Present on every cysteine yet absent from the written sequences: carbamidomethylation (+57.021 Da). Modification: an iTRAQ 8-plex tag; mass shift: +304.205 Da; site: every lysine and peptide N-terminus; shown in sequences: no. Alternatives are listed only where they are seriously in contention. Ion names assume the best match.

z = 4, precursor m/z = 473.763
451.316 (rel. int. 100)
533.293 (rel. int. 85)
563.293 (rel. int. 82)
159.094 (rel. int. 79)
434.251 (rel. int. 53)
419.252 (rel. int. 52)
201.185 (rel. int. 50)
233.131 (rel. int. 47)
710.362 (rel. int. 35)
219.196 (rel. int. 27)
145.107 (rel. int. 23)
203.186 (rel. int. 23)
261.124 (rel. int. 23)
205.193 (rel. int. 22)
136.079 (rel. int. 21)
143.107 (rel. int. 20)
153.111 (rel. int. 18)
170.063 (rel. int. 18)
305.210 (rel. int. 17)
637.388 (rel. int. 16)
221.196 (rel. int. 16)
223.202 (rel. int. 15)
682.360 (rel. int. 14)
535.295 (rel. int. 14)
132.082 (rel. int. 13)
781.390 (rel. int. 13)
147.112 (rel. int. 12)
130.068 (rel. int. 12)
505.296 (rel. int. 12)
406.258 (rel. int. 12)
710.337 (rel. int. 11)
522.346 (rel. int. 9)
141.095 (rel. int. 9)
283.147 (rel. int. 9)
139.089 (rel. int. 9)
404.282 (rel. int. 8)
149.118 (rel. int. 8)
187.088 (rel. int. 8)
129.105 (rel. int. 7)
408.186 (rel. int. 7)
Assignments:
- y1+, 451.316
- y2+, 522.346
- b1+, 419.252
- b2+, 533.293
- a2+, 505.296
- intact tag, 305.210
Leading candidate: NNIPYFETSAK
Estimated confidence: highly likely
Calculated monoisotopic mass: 1891.0301 Da
Cleavages seen: 4 of 10
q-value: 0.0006
From protein: Ras-related protein Rab-7a (RAB7A, A0ABI7WWQ7)
Residues: 147-157
Taxon: Felis catus
Neutral mass: 1891.023 Da
Order not fixed by the main ion series: I3-S9

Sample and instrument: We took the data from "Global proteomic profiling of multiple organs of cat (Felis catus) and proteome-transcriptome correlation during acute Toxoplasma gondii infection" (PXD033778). Species of origin: Felis catus. Sample details: time: 7 days post-infection. Proteins were subjected to digestion with trypsin. Note that the instrument was TripleTOF 5600.